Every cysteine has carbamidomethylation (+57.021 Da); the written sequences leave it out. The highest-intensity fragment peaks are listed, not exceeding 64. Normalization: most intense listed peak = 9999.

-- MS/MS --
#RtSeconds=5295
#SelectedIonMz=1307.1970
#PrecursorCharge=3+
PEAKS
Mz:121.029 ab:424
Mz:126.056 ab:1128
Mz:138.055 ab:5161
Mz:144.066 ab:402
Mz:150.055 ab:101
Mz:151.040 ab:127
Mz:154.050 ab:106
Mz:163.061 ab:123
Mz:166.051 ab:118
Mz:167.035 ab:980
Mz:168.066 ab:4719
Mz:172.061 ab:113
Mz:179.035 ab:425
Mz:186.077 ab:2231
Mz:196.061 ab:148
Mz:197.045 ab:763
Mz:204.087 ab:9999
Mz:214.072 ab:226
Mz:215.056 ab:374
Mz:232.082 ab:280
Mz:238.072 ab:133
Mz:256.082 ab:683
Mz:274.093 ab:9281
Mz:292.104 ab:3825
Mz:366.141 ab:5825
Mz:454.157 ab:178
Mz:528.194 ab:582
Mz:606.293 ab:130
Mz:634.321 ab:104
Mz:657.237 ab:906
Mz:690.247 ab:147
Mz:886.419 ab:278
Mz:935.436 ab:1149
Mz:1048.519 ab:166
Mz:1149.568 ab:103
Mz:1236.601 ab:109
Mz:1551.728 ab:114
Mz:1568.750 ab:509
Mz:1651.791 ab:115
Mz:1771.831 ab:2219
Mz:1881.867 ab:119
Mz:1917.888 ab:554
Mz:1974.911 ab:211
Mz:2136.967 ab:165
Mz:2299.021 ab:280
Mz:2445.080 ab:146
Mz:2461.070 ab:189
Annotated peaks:
  606.29 y5
  935.44 y8
  1048.52 y9
  1149.57 y10
  1236.60 y11
  634.32 b6
  138.06 HexNAc fragment
  144.07 HexNAc fragment
  168.07 HexNAc-2H2O
  186.08 HexNAc-H2O
  204.09 HexNAc
  274.09 NeuAc-H2O
  292.10 NeuAc
  366.14 HexHexNAc
  528.19 Hex2HexNAc
  657.24 HexHexNAcNeuAc
  886.42 Y1²⁺
  1568.75 Y0
  1771.83 Y1
  1917.89 Y1+Fuc
  1974.91 Y2
  2136.97 Y3
  2299.02 Y4
  2461.07 Y5
Proposed peptides: {"AFN(HexNAc4Hex5Fuc1NeuAc2)STLPTMAQMEK": "90%"}
Elemental formula: C157H255N23O87S2
Mass error: +0.3 ppm
Backbone bonds with an ion: 5 of 13
Protein match: CD44 antigen (CD44, P16070)
Protein's organism: Homo sapiens
Residues the ladder does not order: A1-N3, P7-M9, A10-K14

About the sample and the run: Origin (species): Homo sapiens. The sample: strain: A375 melanoma cell line; material: cells; extract: streptavidin enrichment of biotinylated proteins. The protease used was trypsin. Spectra were recorded on Q Exactive using HCD fragmentation.